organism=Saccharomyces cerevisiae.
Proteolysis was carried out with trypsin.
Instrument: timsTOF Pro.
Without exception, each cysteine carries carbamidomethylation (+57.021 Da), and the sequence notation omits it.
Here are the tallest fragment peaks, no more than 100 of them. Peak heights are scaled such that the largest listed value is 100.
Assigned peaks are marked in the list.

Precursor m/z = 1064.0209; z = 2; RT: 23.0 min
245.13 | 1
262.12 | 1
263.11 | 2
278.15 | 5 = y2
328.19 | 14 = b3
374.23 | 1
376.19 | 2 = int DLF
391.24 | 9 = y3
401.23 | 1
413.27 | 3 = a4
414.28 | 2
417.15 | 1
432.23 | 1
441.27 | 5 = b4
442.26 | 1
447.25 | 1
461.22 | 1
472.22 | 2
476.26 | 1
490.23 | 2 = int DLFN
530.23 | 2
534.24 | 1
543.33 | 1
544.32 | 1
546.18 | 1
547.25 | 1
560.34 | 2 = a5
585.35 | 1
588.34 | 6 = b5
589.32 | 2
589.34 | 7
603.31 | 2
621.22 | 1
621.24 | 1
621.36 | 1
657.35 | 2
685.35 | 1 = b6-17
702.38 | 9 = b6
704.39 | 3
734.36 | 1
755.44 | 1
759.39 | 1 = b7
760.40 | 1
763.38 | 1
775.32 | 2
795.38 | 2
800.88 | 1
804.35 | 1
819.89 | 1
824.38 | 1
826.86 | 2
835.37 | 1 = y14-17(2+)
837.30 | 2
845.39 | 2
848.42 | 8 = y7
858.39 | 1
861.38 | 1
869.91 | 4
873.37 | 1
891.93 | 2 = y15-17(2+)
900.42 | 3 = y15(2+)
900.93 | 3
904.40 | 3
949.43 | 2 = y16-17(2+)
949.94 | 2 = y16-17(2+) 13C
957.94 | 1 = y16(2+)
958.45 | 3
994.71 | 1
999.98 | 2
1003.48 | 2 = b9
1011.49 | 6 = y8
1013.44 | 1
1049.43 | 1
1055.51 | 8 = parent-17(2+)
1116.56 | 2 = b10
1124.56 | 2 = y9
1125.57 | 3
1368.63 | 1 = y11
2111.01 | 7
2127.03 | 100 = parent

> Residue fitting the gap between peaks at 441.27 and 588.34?
For a gap of 147.07, the match is phenylalanine (F), with residue mass 147.07.

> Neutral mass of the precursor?
That works out to 2126.027 Da: (m/z − 1.00728) × 2.

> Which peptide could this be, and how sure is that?
IVDLFNGDEIYNDEVIMK [high]

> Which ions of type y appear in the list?
y2, y3, y7, y8, y9, y11, y15 and y16.

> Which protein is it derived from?
Vacuolar protein sorting-associated protein 41 (VPS41, P38959), residues 447 to 464.

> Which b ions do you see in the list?
b3, b4, b5, b6, b7, b9 and b10.

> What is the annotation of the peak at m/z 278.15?
Ion: y2. m/z: 278.15. Corresponds to the last 2 residues (MK), charge 1+.